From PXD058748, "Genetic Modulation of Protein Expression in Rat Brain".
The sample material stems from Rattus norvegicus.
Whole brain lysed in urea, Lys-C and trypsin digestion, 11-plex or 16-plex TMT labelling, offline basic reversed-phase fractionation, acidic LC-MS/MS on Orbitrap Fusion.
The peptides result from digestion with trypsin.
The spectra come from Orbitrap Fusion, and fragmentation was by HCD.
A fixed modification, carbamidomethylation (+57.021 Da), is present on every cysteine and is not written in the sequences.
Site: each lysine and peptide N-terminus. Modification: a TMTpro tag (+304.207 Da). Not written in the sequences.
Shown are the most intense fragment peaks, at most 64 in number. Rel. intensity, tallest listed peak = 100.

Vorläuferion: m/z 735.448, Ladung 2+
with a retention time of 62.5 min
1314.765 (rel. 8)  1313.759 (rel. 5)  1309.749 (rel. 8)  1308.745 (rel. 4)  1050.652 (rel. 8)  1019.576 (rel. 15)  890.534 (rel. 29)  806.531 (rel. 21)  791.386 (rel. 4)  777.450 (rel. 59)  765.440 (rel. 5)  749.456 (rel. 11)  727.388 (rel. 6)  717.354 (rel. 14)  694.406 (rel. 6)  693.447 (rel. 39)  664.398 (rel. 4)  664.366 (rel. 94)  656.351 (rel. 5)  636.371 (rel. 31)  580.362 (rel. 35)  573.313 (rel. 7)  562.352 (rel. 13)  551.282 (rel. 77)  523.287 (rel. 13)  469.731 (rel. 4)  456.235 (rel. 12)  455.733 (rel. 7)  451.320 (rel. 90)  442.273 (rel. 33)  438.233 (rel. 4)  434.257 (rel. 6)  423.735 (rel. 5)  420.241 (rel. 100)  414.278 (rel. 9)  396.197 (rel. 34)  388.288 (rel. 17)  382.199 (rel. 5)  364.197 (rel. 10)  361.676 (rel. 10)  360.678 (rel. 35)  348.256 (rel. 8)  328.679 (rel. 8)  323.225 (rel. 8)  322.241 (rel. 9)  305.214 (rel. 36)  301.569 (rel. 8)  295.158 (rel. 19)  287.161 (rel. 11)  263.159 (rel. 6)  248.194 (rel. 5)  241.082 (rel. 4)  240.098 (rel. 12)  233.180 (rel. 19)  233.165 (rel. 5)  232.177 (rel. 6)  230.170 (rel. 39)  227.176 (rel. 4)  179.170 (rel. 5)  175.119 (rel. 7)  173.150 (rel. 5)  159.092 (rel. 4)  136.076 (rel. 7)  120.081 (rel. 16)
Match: DMIILEK (prob. 98%)
Modifications: only the fixed ones
Bonds covered: 6 of 6
Protein's organism: Rattus norvegicus
Residues whose order the peaks leave open: none
Matched peaks: 451.320 (y(1)), 580.362 (y(2)), 693.447 (y(3)), 806.531 (y(4)), 1050.652 (y(6)), 420.241 (b(1)), 551.282 (b(2)), 664.366 (b(3)), 777.450 (b(4)), 890.534 (b(5)), 1019.576 (b(6)), 562.352 (y(2)-H2O), 523.287 (a(2)), 636.371 (a(3)), 749.456 (a(4)), 227.176 (int II), 305.214 (whole tag)